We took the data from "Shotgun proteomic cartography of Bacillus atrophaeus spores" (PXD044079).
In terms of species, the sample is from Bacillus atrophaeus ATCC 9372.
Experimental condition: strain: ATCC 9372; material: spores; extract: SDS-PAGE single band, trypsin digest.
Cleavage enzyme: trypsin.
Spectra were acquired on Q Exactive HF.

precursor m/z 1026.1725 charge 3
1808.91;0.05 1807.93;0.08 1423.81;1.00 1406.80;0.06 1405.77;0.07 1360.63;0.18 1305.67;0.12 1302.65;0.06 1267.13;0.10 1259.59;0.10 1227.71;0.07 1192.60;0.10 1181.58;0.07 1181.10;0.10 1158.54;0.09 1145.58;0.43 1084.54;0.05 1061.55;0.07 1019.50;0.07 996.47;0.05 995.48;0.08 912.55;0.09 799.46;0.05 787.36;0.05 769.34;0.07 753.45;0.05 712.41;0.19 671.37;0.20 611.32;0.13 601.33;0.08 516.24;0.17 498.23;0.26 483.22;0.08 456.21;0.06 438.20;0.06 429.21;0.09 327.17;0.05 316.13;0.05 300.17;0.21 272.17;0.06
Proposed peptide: EGSVTAGNAPGVNDGAGAFVLMSEEKAAELGK
P(correct): 0.60
Measured neutral mass: 3075.496 Da
Interpreted peaks: 1145.58 [y23++]; 1305.67 [y12]; 1192.60 [y11]; 1181.10 [y24++]; 483.22 [int PGVND]; 1807.93 [y18]; 769.34 [b9-H2O]; 1061.55 [y10]; 456.21 [b5-H2O]; 787.36 [b9]